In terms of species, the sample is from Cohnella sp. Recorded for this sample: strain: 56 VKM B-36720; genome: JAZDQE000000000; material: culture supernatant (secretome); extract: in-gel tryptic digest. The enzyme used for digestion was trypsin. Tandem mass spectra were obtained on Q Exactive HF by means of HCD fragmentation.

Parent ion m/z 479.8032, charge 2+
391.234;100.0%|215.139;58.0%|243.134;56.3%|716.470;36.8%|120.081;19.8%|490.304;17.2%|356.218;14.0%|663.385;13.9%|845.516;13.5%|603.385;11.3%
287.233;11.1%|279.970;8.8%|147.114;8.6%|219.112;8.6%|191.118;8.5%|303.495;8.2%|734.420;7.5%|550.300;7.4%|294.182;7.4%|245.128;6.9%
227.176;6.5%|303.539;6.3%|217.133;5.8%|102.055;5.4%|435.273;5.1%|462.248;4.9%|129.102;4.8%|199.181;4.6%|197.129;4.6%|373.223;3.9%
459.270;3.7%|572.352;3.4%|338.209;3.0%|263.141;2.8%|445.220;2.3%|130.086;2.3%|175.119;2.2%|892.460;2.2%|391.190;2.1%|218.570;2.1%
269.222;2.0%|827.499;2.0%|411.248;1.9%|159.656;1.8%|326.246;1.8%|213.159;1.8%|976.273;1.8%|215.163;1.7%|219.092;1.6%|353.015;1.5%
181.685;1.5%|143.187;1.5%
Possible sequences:
1) LELLVPFK, probability 99%
Monoisotopic mass: 957.5899 Da; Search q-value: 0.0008; Neutral mass: 957.592 Da
Assigned peaks: y3+ = 391.234, a2+ = 215.139, b2+ = 243.134, y6+ = 716.470, imm(F) = 120.081, y4+ = 490.304, b3+ = 356.218, y7+ = 845.516, y5+ = 603.385, y1+ = 147.114, y2+ = 294.182, internal PF = 245.128, internal LL = 227.176, internal PF-CO = 217.133, imm(E) = 102.055, y1-H2O+ = 129.102, internal LL-CO = 199.181, internal VP = 197.129, y3-H2O+ = 373.223, b3-H2O+ = 338.209, y1-NH3+ = 130.086, y7-H2O+ = 827.499, internal LLV = 326.246, internal LV = 213.159